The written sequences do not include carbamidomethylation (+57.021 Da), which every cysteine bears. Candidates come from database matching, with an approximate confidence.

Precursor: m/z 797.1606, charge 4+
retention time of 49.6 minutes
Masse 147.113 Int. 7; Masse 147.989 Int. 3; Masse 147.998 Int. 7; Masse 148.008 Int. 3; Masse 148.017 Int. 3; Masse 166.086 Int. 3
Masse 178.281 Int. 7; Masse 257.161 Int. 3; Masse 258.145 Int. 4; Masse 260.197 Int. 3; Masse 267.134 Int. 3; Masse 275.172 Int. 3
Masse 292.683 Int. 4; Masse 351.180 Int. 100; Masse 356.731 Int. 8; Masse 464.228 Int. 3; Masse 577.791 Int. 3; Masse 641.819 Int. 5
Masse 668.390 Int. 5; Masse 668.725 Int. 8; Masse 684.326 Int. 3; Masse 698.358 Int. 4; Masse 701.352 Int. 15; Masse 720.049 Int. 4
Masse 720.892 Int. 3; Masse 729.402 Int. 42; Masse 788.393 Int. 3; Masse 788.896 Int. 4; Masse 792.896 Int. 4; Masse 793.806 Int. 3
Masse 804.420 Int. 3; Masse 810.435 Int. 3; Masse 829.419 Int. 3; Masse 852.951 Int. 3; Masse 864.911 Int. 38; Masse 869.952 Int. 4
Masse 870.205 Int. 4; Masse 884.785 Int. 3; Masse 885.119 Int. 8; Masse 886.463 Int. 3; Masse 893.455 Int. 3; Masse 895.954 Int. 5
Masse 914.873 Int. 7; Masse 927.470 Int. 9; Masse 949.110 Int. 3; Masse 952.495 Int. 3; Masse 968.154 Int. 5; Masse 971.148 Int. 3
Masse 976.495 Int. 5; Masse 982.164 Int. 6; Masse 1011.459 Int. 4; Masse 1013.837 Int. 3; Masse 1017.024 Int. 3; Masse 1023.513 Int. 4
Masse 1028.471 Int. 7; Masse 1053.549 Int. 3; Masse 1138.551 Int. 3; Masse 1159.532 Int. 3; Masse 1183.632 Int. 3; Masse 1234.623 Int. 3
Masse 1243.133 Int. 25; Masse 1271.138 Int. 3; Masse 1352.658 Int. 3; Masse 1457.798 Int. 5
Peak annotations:
147.113: y1
257.161: y2-H2O
258.145: b4^2
275.172: y2
351.180: b6^2
464.228: b8^2
577.791: b10^2
641.819: b11^2
684.326: b6-NH3
698.358: b12^2
701.352: b6
720.892: y12-NH3^2
729.402: y12^2
792.896: parent-NH3^4
864.911: b15^2
884.785: b23^3
885.119: b23^3 iso1
895.954: y15^2
927.470: b24^3
952.495: y16^2
971.148: b25^3
1013.837: b26^3
1234.623: y21-NH3^2
1243.133: y21^2
1457.798: y12
Candidate peptides:
1. RRAMADPEVQQIMSDPAMRLILEQMQK (fairly confident, 90%)
Explained intensity: 66% | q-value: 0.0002

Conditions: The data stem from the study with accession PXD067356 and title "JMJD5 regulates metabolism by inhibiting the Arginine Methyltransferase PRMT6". Organisms in this study: Homo sapiens and Mus musculus. The sample: genotype: JMJD5 wild type. Proteins were cut into peptides with trypsin. These are HCD spectra acquired on Orbitrap Fusion Lumos.